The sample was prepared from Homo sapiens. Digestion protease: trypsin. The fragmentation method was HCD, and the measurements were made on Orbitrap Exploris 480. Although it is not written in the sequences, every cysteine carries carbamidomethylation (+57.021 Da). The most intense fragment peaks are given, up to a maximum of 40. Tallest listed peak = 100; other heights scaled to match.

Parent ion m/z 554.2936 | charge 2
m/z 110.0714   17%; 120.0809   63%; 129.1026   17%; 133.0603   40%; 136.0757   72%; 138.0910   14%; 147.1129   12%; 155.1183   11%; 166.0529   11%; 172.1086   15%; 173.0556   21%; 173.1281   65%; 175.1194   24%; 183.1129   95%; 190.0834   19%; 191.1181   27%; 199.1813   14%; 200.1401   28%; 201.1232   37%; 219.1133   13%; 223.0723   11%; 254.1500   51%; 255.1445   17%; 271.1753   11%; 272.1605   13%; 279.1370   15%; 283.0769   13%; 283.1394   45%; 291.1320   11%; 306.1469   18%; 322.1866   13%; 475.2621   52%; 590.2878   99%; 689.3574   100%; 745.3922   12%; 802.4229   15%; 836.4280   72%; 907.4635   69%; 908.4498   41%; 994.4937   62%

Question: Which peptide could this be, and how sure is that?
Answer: LSAFVDTAQR (99%)

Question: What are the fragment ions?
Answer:
| m/z | ion |
|---|---|
| 120.0809 | imm(F) |
| 173.1281 | a2 |
| 175.1194 | y1 |
| 183.1129 | b2-H2O |
| 191.1181 | internal-AF-CO |
| 201.1232 | b2 |
| 219.1133 | internal-AF |
| 254.1500 | b3-H2O |
| 272.1605 | b3 |
| 306.1469 | internal-SAF |
| 475.2621 | y4 |
| 590.2878 | y5 |
| 689.3574 | y6 |
| 836.4280 | y7 |
| 907.4635 | y8 |
| 994.4937 | y9 |

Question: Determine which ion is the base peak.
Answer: m/z 689.3574 is labelled y6, which refers to the last 6 residues (VDTAQR), charge 1+.

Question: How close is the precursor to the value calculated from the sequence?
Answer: That is an error of +0.6 ppm, since the calculated m/z is 554.2933.

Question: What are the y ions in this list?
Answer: y1, y4, y5, y6, y7, y8 and y9.

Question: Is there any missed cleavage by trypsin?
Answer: None present.